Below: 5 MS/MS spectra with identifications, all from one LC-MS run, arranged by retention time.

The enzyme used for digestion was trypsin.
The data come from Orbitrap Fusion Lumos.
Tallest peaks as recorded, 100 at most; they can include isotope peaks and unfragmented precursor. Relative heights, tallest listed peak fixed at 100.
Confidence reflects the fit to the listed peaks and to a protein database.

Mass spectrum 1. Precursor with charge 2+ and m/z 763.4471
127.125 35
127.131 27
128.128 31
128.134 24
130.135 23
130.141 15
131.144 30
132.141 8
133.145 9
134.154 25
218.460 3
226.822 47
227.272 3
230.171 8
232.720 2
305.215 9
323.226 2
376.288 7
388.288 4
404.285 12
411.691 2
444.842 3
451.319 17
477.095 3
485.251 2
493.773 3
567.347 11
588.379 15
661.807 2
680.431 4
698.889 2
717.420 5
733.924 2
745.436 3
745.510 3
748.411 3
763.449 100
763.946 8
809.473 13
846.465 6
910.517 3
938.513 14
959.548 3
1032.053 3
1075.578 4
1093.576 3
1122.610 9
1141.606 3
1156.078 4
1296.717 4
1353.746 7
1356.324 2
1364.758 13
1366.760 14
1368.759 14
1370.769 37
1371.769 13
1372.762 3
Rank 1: [TMTpro]-VYLEEHK[TMTpro]
Match confidence: 99%
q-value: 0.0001
Identified fragments: 127.125 = reporter, 127.131 = reporter, 128.128 = reporter, 128.134 = reporter, 130.135 = reporter, 130.141 = reporter, 131.144 = reporter, 132.141 = reporter, 133.145 = reporter, 134.154 = reporter, 305.215 = whole tag, 376.288 = a(1), 404.285 = b(1), 451.319 = y(1), 567.347 = b(2), 588.379 = y(2), 680.431 = b(3), 717.420 = y(3), 763.449 = prec++, 763.946 = prec++ isotope, 809.473 = b(4), 846.465 = y(4), 910.517 = a(5), 938.513 = b(5), 959.548 = y(5), 1075.578 = b(6), 1122.610 = y(6)

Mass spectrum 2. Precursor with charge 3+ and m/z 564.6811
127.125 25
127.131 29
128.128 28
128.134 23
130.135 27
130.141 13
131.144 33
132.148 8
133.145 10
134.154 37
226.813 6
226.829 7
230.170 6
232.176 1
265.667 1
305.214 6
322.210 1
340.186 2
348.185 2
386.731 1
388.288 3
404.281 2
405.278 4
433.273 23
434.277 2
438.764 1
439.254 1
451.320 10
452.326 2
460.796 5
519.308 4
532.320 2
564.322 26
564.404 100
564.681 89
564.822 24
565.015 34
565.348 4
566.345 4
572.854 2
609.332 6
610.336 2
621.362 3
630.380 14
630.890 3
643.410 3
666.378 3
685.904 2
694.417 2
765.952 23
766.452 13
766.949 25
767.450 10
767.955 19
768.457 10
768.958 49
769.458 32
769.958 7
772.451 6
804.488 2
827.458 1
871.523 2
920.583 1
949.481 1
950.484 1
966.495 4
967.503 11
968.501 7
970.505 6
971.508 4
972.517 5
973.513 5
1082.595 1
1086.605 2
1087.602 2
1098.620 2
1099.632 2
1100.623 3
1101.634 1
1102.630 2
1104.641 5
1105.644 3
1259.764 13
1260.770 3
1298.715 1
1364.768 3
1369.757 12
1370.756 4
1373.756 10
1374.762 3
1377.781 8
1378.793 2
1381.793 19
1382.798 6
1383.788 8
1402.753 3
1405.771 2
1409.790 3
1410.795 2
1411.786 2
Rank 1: [TMTpro]-QPLEVVRDK[TMTpro]
Match confidence: 99%
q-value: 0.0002
Identified fragments: 127.125 = reporter, 127.131 = reporter, 128.128 = reporter, 128.134 = reporter, 130.135 = reporter, 130.141 = reporter, 131.144 = reporter, 132.148 = reporter, 133.145 = reporter, 134.154 = reporter, 305.214 = whole tag, 340.186 = int PLE, 405.278 = a(1), 433.273 = b(1), 434.277 = b(1) isotope, 439.254 = int PLEV, 451.320 = y(1), 452.326 = y(1) isotope, 460.796 = y(5)++, 564.681 = prec+++, 565.015 = prec+++ isotope, 565.348 = prec+++ 2nd isotope, 572.854 = y(7)-H2O++, 621.362 = b(8)++, 630.380 = y(8)++, 643.410 = b(3), 772.451 = b(4), 804.488 = y(4)-NH3, 871.523 = b(5), 920.583 = y(5), 1259.764 = y(8), 1260.770 = y(8) isotope

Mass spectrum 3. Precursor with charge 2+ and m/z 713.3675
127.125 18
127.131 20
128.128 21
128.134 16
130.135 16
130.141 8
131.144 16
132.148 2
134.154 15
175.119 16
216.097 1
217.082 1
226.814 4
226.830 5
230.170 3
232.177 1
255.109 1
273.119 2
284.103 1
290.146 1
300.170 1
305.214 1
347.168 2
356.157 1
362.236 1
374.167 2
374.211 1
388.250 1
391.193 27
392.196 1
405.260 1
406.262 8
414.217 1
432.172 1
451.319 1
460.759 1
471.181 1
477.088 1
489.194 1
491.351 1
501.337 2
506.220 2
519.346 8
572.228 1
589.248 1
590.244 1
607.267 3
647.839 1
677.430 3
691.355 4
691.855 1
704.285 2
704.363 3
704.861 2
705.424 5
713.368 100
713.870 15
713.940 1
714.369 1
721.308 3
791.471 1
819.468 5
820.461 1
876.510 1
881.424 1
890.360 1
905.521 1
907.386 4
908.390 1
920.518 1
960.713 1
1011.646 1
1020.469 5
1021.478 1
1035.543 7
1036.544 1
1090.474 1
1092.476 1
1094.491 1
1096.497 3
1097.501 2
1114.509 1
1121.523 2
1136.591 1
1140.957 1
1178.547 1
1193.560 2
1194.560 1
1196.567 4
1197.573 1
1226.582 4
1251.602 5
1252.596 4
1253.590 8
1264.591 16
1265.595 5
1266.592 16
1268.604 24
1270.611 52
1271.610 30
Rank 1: [TMTpro]-TLWNTDTDR
Match confidence: 99%
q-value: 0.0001
Identified fragments: 127.125 = reporter, 127.131 = reporter, 128.128 = reporter, 128.134 = reporter, 130.135 = reporter, 130.141 = reporter, 131.144 = reporter, 132.148 = reporter, 134.154 = reporter, 175.119 = y(1), 216.097 = int NT, 217.082 = int TD, 273.119 = y(2)-NH3, 290.146 = y(2), 300.170 = int LW, 305.214 = whole tag, 374.167 = y(3)-NH3, 391.193 = y(3), 392.196 = y(3) isotope, 406.262 = b(1), 432.172 = int NTDT, 489.194 = y(4)-NH3, 491.351 = a(2), 501.337 = b(2)-H2O, 506.220 = y(4), 519.346 = b(2), 590.244 = y(5)-NH3, 607.267 = y(5), 677.430 = a(3), 704.285 = y(6)-NH3, 704.363 = prec-H2O++, 704.861 = prec-H2O++ isotope, 705.424 = b(3), 713.368 = prec++, 713.870 = prec++ isotope, 714.369 = prec++ 2nd isotope, 721.308 = y(6), 791.471 = a(4), 819.468 = b(4), 890.360 = y(7)-NH3, 907.386 = y(7), 908.390 = y(7) isotope, 920.518 = b(5), 1020.469 = y(8), 1021.478 = y(8) isotope, 1035.543 = b(6), 1036.544 = b(6) isotope, 1136.591 = b(7)

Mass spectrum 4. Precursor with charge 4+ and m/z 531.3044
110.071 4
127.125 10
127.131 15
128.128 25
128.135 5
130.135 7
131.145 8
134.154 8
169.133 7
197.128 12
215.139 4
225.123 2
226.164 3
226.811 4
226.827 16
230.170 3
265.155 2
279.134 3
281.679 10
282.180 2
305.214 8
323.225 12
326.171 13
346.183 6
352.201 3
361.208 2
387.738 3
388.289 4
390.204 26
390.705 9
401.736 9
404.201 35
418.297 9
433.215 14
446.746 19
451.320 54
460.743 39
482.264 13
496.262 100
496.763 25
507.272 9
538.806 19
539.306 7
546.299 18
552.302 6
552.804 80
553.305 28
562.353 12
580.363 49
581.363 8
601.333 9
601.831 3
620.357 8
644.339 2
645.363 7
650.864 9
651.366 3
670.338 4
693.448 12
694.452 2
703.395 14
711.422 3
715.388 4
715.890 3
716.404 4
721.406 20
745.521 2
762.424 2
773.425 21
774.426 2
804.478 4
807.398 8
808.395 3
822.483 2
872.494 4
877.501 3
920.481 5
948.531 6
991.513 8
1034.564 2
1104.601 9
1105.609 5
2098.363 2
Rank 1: [TMTpro]-YSDHIALPVEIEK[TMTpro]
Match confidence: 99%
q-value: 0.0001
Identified fragments: 110.071 = imm. H, 127.125 = reporter, 127.131 = reporter, 128.128 = reporter, 128.135 = reporter, 130.135 = reporter, 131.145 = reporter, 134.154 = reporter, 169.133 = int PV-CO, 197.128 = int PV, 226.164 = y(1)++, 281.679 = y(2)-H2O++, 282.180 = int ALP, 305.214 = whole tag, 326.171 = int PVE, 404.201 = b(4)++, 451.320 = y(1), 460.743 = b(5)++, 496.262 = b(6)++, 496.763 = b(6)++ isotope, 552.804 = b(7)++, 553.305 = b(7)++ isotope, 562.353 = y(2)-H2O, 580.363 = y(2), 581.363 = y(2) isotope, 601.333 = b(8)++, 601.831 = b(8)++ isotope, 650.864 = b(9)++, 651.366 = b(9)++ isotope, 670.338 = b(3), 693.448 = y(3), 694.452 = y(3) isotope, 715.388 = b(10)++, 715.890 = b(10)++ isotope, 804.478 = y(4)-H2O, 807.398 = b(4), 808.395 = b(4) isotope, 822.483 = y(4), 920.481 = b(5), 991.513 = b(6), 1104.601 = b(7), 1105.609 = b(7) isotope
Likely also present: [TMTpro]-SDLTVGAVLSGNR, 3+, precursor 531.64. Ions: 346.183 = y(3), 433.215 = y(4), 507.272 = b(2), 546.299 = y(5), 620.357 = b(3), 716.404 = y(7), 721.406 = b(4), 773.425 = y(8), 872.494 = y(9), 877.501 = b(6), 948.531 = b(7)

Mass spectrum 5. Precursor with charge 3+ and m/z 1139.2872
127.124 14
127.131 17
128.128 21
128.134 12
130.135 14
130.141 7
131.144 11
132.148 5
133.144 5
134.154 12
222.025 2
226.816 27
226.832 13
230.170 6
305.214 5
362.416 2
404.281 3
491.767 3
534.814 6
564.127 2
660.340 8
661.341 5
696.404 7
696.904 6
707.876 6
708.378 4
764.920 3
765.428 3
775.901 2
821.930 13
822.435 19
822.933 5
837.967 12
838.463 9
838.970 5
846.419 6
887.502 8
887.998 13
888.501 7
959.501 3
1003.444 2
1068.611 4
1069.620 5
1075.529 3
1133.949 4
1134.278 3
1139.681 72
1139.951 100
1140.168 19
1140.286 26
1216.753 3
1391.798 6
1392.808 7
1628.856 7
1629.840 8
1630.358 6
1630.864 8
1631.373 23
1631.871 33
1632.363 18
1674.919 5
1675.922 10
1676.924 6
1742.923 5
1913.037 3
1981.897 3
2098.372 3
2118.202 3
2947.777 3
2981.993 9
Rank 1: [TMTpro]-SEK[TMTpro]DSMGAIDVPADK[TMTpro]LWGAQTQR
Match confidence: 90%
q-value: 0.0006
Identified fragments: 127.124 = reporter, 127.131 = reporter, 128.128 = reporter, 128.134 = reporter, 130.135 = reporter, 130.141 = reporter, 131.144 = reporter, 132.148 = reporter, 133.144 = reporter, 134.154 = reporter, 305.214 = whole tag, 534.814 = b(4)++, 660.340 = y(6), 661.341 = y(6) isotope, 696.404 = y(9)++, 696.904 = y(9)++ isotope, 707.876 = b(8)++, 708.378 = b(8)++ isotope, 821.930 = b(10)++, 822.435 = b(10)++ isotope, 822.933 = b(10)++ 2nd isotope, 837.967 = y(12)++, 838.463 = y(12)++ isotope, 838.970 = y(12)++ 2nd isotope, 846.419 = y(7), 887.502 = y(13)++, 887.998 = y(13)++ isotope, 888.501 = y(13)++ 2nd isotope, 959.501 = y(8), 1068.611 = b(4), 1069.620 = b(4) isotope, 1391.798 = y(9), 1392.808 = y(9) isotope, 1674.919 = y(12), 1675.922 = y(12) isotope, 1676.924 = y(12) 2nd isotope